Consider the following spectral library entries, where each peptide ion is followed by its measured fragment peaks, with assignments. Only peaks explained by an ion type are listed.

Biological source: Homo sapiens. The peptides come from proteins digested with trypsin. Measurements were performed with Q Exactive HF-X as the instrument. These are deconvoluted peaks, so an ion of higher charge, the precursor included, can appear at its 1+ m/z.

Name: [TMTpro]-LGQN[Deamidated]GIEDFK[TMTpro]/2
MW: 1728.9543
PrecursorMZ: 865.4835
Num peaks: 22
120.081 11 imm(F)
305.214 54 intact tag
390.304 31 a1
418.299 65 b1
451.321 78 y1
475.321 26 b2
575.385 12 a3
598.390 73 y2
603.381 35 b3
713.417 23 y3
718.407 87 b4
775.427 13 b5
842.458 20 y4
860.518 8 a6
888.512 10 b6
1012.565 100 y6
1017.554 11 b7
1127.591 35 y7
1132.583 35 b8
1279.651 8 b9
1312.675 19 y9
1729.966 52 p
Confidence: confident

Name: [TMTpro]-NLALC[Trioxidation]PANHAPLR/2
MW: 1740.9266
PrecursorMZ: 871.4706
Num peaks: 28
110.072 1 imm(H)
175.119 8 y1
209.103 1 int(HA)
252.109 1 int(NH)
283.140 1 int(PAN)
305.214 1 intact tag
323.146 2 int(ANH)
368.229 4 y3-NH3
385.256 17 y3
419.258 10 b1
420.199 3 int(PANH)
439.266 2 y4-NH3
456.293 15 y4
491.236 11 int(PANHA)
504.347 4 a2
532.342 11 b2
575.384 3 a3
576.325 1 y5-NH3
593.352 19 y5
603.379 29 b3
688.468 5 a4
690.369 2 y6-NH3
699.437 1 b4-NH3
707.395 11 y6
716.463 51 b4
778.432 3 y7
858.458 13 y8-NH3
875.484 100 y8
Confidence: fairly confident